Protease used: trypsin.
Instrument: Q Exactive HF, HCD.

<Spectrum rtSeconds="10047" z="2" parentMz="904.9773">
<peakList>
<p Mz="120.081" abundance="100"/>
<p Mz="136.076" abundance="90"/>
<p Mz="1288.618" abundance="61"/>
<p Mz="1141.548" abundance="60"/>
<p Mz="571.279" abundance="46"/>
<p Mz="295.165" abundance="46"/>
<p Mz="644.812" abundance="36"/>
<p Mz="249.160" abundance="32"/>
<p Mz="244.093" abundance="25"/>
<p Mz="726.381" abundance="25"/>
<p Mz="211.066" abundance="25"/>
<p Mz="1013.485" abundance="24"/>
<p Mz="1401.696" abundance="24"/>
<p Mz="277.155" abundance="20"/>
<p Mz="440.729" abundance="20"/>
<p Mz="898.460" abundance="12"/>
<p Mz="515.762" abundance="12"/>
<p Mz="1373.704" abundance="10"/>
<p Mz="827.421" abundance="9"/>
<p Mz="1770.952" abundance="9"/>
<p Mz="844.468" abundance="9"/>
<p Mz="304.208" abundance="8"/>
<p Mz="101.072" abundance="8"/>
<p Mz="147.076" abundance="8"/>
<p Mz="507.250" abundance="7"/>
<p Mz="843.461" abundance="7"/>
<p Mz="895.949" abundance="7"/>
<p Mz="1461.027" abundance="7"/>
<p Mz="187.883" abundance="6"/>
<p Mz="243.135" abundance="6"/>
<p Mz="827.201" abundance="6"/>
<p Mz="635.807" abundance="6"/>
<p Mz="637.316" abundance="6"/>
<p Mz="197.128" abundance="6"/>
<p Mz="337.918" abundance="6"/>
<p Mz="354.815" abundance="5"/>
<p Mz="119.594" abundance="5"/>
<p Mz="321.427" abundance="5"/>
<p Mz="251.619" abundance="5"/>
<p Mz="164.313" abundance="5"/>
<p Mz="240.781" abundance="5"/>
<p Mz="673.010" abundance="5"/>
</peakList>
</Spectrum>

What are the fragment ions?
295.165 y2 +YL | 726.381 b6 | 827.421 b7 +T | 898.460 b8 +A | 1013.485 b9 +D | 507.250 b9^2+ | 1141.548 b10 +Q | 571.279 b10^2+ | 1288.618 b11 +F | 644.812 b11^2+ | 1401.696 b12 +I | 277.155 y2-H2O | 440.729 b8-H2O^2+ | 635.807 b11-H2O^2+ | 1373.704 a12 | 243.135 int EL | 244.093 int DQ | 101.072 immonium Q | 120.081 immonium F | 136.076 immonium Y

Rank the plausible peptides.
RPELTETADQFILYL
Match confidence: 0.99

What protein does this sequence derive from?
Laminin subunit alpha-4 (LAMA4, Q16363), residues 871 to 885.

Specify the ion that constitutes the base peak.
That peak, m/z 120.081, is immonium F: the immonium ion of phenylalanine.

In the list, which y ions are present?
y2.